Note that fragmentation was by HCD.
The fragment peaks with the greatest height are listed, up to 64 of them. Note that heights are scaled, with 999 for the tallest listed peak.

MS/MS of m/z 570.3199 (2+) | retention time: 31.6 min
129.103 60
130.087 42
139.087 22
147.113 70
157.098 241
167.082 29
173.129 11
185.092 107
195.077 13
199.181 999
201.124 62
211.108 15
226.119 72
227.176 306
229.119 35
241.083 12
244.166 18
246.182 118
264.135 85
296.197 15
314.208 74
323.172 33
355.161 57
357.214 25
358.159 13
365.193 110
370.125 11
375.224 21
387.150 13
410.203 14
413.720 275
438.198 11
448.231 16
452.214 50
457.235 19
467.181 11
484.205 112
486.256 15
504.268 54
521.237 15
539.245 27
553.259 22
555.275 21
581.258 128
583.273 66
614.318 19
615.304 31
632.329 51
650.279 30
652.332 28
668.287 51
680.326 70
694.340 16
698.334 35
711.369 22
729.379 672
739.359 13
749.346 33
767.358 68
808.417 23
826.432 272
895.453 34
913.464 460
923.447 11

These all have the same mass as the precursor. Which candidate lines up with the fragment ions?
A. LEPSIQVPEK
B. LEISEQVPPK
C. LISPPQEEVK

Best fit: C
Matched b and y ions: 2 for A, 2 for B and 13 for C.

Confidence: 99%
Peak assignments:
  147.113 y1
  246.182 y2
  375.224 y3
  504.268 y4
  632.329 y5
  729.379 y6
  365.193 y6 2+
  826.432 y7
  413.720 y7 2+
  913.464 y8
  457.235 y8 2+
  227.176 b2
  314.208 b3
  129.103 y1-H2O
  130.087 y1-NH3
  357.214 y3-H2O
  486.256 y4-H2O
  614.318 y5-H2O
  615.304 y5-NH3
  711.369 y6-H2O
  808.417 y7-H2O
  895.453 y8-H2O
  448.231 y8-H2O 2+
  296.197 b3-H2O
  199.181 a2
  157.098 int(SP-CO)
  167.082 int(SP-H2O)
  173.129 int(IS-CO)
  185.092 int(SP)
  201.124 int(IS)
  211.108 int(EV-H2O)
  226.119 int(PQ)
  229.119 int(EV)
  323.172 int(PPQ)
  355.161 int(PQE)
  358.159 int(EEV)
  387.150 int(QEE)
  410.203 int(SPPQ)
  452.214 int(PPQE)
  484.205 int(PQEE)
  581.258 int(PPQEE)
  583.273 int(PQEEV)
  680.326 int(PPQEEV)